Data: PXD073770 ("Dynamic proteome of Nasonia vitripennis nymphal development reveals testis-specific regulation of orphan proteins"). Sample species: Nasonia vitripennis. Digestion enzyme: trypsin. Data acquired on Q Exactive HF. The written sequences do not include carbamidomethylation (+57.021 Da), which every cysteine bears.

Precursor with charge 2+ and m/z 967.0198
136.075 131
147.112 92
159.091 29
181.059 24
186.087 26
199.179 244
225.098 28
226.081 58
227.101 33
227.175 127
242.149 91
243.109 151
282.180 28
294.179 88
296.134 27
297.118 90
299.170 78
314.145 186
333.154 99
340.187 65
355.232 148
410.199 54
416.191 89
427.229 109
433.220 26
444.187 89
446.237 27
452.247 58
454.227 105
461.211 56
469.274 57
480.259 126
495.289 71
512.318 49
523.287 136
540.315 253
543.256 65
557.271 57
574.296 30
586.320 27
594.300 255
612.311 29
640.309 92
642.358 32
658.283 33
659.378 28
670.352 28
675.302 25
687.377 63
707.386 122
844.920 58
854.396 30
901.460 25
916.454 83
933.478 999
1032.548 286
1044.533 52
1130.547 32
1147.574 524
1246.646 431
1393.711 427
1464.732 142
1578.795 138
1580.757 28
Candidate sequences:
1) LIQNAFVDVPEINWFK (90%)
Modifications: none | Formula: C93H137N21O24 | Cleavages seen: 13 of 15 | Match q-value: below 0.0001
Ions assigned: 147.112 -> y1, 294.179 -> y2, 480.259 -> y3, 594.300 -> y4, 707.386 -> y5, 933.478 -> y7, 1032.548 -> y8, 1147.574 -> y9, 574.296 -> y9^2+, 1246.646 -> y10, 1393.711 -> y11, 1464.732 -> y12, 1578.795 -> y13, 227.175 -> b2, 355.232 -> b3, 469.274 -> b4, 540.315 -> b5, 687.377 -> b6, 916.454 -> y7-NH3, 1130.547 -> y9-NH3, 844.920 -> y14-H2O^2+, 452.247 -> b4-NH3, 523.287 -> b5-NH3, 670.352 -> b6-NH3, 199.179 -> a2, 512.318 -> a5, 186.087 -> internal NA, 227.101 -> internal PE, 242.149 -> internal IQ, 243.109 -> internal QN, 314.145 -> internal QNA, 333.154 -> internal NAF, 340.187 -> internal PEI, 427.229 -> internal IQNA, 454.227 -> internal PEIN, 461.211 -> internal QNAF, 543.256 -> internal EINW, 640.309 -> internal PEINW, 159.091 -> imm(W)